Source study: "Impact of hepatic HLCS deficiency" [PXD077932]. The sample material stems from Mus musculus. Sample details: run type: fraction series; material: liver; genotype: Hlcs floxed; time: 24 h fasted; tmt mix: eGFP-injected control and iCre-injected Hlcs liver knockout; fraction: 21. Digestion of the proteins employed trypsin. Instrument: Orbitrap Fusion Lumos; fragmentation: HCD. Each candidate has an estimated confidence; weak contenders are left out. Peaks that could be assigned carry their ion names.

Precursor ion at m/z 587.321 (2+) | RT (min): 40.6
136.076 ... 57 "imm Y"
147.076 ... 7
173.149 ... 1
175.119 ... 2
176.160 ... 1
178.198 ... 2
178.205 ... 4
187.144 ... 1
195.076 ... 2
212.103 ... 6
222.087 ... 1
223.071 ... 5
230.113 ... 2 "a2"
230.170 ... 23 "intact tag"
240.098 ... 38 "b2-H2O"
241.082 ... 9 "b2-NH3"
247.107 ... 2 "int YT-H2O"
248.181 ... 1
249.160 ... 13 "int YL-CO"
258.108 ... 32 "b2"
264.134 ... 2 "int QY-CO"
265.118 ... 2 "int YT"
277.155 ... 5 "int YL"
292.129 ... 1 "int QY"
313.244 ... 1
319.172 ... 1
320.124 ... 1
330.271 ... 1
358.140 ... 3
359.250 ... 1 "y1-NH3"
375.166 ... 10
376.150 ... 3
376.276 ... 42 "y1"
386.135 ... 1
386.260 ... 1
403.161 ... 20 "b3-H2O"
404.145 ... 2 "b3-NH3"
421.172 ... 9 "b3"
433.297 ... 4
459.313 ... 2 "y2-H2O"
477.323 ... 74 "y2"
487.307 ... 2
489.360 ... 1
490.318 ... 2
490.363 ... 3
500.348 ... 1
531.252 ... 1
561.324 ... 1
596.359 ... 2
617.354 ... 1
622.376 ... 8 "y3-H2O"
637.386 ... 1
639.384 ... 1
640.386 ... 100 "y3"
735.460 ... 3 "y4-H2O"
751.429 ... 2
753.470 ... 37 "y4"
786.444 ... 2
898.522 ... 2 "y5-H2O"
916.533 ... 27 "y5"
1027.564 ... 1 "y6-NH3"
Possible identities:
- EQYLYTK[TMT6plex] - high, 99%
Molecular formula: C52[13C]4H85N10[15N]O16
Explained intensity: 86%
Source protein: Mitochondrial inner membrane m-AAA protease component AFG3L2 (Afg3l2, Q8JZQ2)
Position in protein: 611-617
Organism: Mus musculus
Precursor neutral mass: 1172.627 Da
Order not shown by the fragments: E1-Q2